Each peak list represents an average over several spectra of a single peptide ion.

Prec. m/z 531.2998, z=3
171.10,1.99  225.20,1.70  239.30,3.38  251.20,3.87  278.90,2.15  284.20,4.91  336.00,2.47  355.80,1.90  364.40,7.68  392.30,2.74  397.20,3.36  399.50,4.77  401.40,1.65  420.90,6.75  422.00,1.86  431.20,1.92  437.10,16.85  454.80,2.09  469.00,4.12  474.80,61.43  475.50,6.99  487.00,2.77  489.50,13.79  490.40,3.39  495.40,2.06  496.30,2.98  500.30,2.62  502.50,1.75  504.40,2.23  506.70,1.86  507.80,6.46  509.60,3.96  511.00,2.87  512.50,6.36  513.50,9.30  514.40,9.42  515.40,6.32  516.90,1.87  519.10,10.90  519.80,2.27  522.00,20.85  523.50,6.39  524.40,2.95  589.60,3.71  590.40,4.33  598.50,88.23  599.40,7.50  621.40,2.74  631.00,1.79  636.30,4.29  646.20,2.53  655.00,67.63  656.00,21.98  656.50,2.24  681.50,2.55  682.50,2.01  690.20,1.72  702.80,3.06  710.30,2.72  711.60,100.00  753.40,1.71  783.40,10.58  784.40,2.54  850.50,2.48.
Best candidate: AVILMSHLGRPNGAR
P(correct): 0.99
Could also be: nothing close
Mods: none | Molecular formula: C68H118N24O18S | Calculated monoisotopic mass: 1590.8777 Da | Matched intensity: 63% | Backbone bonds with an ion: 7 of 14 | Organism: Schizosaccharomyces pombe | Order taken from the database: A1-V2, M5-S6, G9-R10, P11-R15
Marked peaks:
171.10,1.99(none)  225.20,1.70(none)  239.30,3.38(none)  251.20,3.87(none)  278.90,2.15(none)  284.20,4.91(b3)  336.00,2.47(none)  355.80,1.90(none)  364.40,7.68(y7++)  392.30,2.74(none)  397.20,3.36(b4)  399.50,4.77(none)  401.40,1.65(none)  420.90,6.75(y8++)  422.00,1.86(none)  431.20,1.92(none)  437.10,16.85(y12+++)  454.80,2.09(none)  469.00,4.12(none)  474.80,61.43(y13+++)  475.50,6.99(none)  487.00,2.77(none)  489.50,13.79(y9++)  490.40,3.39(none)  495.40,2.06(none)  496.30,2.98(y5-H2O)  500.30,2.62(none)  502.50,1.75(none)  504.40,2.23(none)  506.70,1.86(none)  507.80,6.46(none)  509.60,3.96(none)  511.00,2.87(none)  512.50,6.36(none)  513.50,9.30(none)  514.40,9.42(y5)  515.40,6.32(none)  516.90,1.87(none)  519.10,10.90(none)  519.80,2.27(none)  522.00,20.85(none)  523.50,6.39(none)  524.40,2.95(none)  589.60,3.71(none)  590.40,4.33(none)  598.50,88.23(y11++)  599.40,7.50(none)  621.40,2.74(none)  631.00,1.79(none)  636.30,4.29(none)  646.20,2.53(none)  655.00,67.63(y12++)  656.00,21.98(none)  656.50,2.24(none)  681.50,2.55(none)  682.50,2.01(none)  690.20,1.72(none)  702.80,3.06(none)  710.30,2.72(none)  711.60,100.00(y13++)  753.40,1.71(none)  783.40,10.58(none)  784.40,2.54(none)  850.50,2.48(none).

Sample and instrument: The analysed material came from Schizosaccharomyces pombe. Which fragmentation method? CID. Fragment tolerance: 0.5 m/z.